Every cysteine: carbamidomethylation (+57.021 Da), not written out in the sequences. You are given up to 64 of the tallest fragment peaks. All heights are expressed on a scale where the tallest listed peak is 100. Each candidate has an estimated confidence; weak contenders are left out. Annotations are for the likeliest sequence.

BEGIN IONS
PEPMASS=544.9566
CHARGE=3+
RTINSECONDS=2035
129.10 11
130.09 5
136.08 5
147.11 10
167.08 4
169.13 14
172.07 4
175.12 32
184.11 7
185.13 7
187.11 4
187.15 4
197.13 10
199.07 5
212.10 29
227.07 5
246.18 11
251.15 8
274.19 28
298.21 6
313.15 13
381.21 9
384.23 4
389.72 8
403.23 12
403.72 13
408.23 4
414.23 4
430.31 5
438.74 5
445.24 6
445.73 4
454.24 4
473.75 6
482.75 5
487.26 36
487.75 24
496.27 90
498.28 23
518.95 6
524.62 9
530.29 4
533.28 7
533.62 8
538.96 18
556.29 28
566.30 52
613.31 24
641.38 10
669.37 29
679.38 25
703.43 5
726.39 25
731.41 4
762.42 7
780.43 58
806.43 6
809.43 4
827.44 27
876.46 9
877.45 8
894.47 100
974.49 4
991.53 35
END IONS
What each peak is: y1 +R = 175.12 | y2 +V = 274.19 | y4 +SH = 498.28 | y5 +D = 613.31 | y6 +L = 726.39 | y7 +T = 827.44 | y7^2 = 414.23 | y8^2 +H = 482.75 | y12^2 = 731.41 | b1 +[+43.0058]-Q = 172.07 | b4 +LRD = 556.29 | b5 +L = 669.37 | b6 +H = 806.43 | b6^2 = 403.72 | b7^2 +T = 454.24 | y7-18 = 809.43 | y8-18^2 = 473.75 | y9-18^2 = 530.29 | b7-18^2 = 445.24 | b7-17^2 = 445.73 | a5 = 641.38 | parent-18^3 = 538.96
Assignment: [+43.0058]-QLRDLHTLDSHVR
P(correct): 80%
Next best: none of these, probability 20%

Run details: The proteins had been digested by trypsin. Tandem mass spectra were obtained on Orbitrap Exploris 480 by means of HCD fragmentation.